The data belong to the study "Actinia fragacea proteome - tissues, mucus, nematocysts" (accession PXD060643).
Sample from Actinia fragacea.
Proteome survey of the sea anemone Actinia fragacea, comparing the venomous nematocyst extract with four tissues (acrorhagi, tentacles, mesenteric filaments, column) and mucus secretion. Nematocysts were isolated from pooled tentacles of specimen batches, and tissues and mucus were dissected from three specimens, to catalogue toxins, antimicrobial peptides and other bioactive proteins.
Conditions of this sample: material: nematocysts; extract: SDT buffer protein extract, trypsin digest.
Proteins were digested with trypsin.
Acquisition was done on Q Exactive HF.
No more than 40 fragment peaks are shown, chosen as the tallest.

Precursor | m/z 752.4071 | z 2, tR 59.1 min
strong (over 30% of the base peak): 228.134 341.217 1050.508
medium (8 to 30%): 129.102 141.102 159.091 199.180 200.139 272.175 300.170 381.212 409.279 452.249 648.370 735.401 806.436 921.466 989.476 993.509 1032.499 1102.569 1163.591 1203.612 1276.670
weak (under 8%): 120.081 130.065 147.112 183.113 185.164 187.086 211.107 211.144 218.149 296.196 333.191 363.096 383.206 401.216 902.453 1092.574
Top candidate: no reliable match